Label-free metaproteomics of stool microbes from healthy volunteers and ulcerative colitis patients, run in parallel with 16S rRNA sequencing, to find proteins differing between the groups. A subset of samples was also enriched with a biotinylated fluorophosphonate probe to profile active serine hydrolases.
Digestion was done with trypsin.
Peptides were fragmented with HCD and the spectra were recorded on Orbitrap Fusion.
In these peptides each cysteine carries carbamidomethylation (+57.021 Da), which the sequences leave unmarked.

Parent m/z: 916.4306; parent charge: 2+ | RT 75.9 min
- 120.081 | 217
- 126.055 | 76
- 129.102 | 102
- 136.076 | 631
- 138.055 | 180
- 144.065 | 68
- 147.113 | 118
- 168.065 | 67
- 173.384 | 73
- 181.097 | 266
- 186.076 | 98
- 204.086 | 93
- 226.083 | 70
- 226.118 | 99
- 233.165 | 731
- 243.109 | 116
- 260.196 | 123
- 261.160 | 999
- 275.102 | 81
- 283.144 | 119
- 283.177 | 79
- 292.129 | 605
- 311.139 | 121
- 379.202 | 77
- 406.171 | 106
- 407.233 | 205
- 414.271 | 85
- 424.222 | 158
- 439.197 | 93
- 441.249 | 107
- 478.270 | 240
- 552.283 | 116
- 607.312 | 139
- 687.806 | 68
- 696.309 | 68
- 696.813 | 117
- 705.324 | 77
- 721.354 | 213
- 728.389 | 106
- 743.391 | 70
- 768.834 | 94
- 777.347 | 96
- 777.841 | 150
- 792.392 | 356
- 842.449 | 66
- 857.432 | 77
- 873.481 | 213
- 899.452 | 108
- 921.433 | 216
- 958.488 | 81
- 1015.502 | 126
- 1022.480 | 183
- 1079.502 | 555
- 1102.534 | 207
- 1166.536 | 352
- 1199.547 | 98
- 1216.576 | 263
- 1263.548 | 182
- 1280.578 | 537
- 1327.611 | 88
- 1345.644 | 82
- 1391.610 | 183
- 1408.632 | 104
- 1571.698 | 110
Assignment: IFYQNSGTEANEAM(+15.99)IK (almost certain)
PTMs: oxidation on M14 | Chemical formula: C79H122N20O28S | Calculated monoisotopic mass: 1830.8458 Da | Error: +0.5 ppm | Share of listed intensity explained: 79% | Observed mass: 1830.847 Da
Peak labels:
* 120.081 = Imm-F
* 129.102 = y1-H2O
* 136.076 = Imm-Y
* 147.113 = y1
* 233.165 = a2
* 243.109 = internal QN
* 260.196 = y2
* 261.160 = b2
* 283.144 = internal FY-CO
* 292.129 = internal YQ
* 311.139 = internal FY
* 406.171 = internal YQN
* 407.233 = y3
* 414.271 = y4-CH4SO
* 424.222 = b3
* 439.197 = internal FYQ
* 478.270 = y4
* 552.283 = b4
* 607.312 = y5
* 696.309 = y13-NH3++
* 721.354 = y6
* 728.389 = y7-CH4SO
* 777.347 = y14-H2O++
* 777.841 = y14-NH3++
* 792.392 = y7
* 857.432 = y8-CH4SO
* 921.433 = y8
* 958.488 = y9-CH4SO
* 1015.502 = y10-CH4SO
* 1022.480 = y9
* 1079.502 = y10
* 1102.534 = y11-CH4SO
* 1166.536 = y11
* 1216.576 = y12-CH4SO
* 1263.548 = y12-NH3
* 1280.578 = y12
* 1391.610 = y13-NH3
* 1408.632 = y13
* 1571.698 = y14